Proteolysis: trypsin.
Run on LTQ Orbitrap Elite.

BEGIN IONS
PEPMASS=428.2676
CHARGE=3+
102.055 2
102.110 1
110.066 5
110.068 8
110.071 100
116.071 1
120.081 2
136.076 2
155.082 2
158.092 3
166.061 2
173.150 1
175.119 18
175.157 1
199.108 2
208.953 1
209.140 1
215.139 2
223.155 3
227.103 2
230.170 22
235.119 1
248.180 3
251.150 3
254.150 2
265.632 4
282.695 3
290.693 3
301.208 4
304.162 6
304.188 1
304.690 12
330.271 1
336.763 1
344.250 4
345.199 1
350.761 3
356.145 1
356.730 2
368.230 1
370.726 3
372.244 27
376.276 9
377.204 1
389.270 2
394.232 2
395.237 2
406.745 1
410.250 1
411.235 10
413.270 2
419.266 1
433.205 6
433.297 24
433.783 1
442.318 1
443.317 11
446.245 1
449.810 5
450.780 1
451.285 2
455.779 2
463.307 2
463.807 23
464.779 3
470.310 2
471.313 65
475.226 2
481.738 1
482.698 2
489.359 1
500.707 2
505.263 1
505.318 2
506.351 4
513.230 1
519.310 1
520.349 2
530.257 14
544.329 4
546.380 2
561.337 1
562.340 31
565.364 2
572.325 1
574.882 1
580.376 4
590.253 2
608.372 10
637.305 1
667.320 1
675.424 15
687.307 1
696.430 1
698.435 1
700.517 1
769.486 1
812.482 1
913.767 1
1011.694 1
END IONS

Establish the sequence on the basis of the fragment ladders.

In neutral form, the 3+ precursor at m/z 428.2676 has a mass of 1281.781 Da.

y ladder from the C-terminus, baseline water + proton = 19.018:
y1 376.276: +357.258 = K(+229.16)
y2 433.297: +57.021 = G
y3 562.340: +129.043 = E
y4 675.424: +113.084 = L/I
y5 812.482: +137.058 = H
From the end of the y ladder to the whole peptide (MH+): 470.31 = perhaps L/I + Q, after taking off the terminal +229.16 (order unknown)

b series, N-terminal end first, starting from the mass of a proton (1.007):
b1 301.208: +300.201 = A with the terminal +229.16
b2 372.244: +71.036 = A
b3 471.313: +99.069 = V
b4 608.372: +137.059 = H

Calculated mass 1281.781 Da; matched peptide [TMT6plex]-AAVHLEGK[TMT6plex]. Caveat: nothing in these steps tells L from I.

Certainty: 99%
Peak annotations: y1 +K[TMT6plex] 376.276, y2 +G 433.297, y3 +E 562.340, y4 +L 675.424, y5 +H 812.482, y5^2+ 406.745, b1 +[TMT6plex]-A 301.208, b2 +A 372.244, b3 +V 471.313, b4 +H 608.372, b4^2+ 304.690, y3-18 544.329, a2 344.250, a3 443.317, a4 580.376, int. HL-28 223.155, int. HL 251.150, imm. E 102.055, imm. H 110.071, cleaved tag 230.170